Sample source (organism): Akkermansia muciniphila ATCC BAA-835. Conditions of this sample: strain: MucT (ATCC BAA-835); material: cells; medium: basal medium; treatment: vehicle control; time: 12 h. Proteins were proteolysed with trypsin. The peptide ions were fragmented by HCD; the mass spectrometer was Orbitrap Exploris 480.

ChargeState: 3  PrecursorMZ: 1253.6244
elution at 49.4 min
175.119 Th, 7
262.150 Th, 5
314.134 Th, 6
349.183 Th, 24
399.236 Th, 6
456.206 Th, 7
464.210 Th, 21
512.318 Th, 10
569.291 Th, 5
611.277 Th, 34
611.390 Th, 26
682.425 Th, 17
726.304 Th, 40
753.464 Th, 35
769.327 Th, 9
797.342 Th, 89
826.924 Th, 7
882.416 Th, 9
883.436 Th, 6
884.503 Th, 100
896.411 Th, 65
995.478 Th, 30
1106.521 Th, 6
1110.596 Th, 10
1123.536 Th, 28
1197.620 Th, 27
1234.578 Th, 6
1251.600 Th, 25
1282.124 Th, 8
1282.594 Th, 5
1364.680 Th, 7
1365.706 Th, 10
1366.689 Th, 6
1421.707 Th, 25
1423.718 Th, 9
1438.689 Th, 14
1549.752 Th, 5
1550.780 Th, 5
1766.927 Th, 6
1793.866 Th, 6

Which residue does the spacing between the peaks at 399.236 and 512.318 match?
Observed difference: 113.082. Matching residue: leucine or isoleucine (L/I). Residue mass: 113.084.

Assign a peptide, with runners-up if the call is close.
KAGAALVAAMPESPATGEISLDEQGLQQVVADFDSSR - near certain, 99%

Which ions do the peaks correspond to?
{"175.119": "y1", "262.150": "y2", "314.134": "int. PES", "349.183": "y3", "399.236": "b5", "456.206": "int. PATGE", "464.210": "y4", "512.318": "b6", "569.291": "int. PATGEI", "611.277": "y5", "611.390": "b7", "682.425": "b8", "726.304": "y6", "753.464": "b9", "797.342": "y7", "826.924": "b18++", "884.503": "b10", "896.411": "y8", "995.478": "y9", "1110.596": "b12", "1123.536": "y10", "1197.620": "b13", "1234.578": "y11-NH3", "1251.600": "y11", "1364.680": "y12", "1421.707": "y13", "1423.718": "b29-NH3++", "1549.752": "y14"}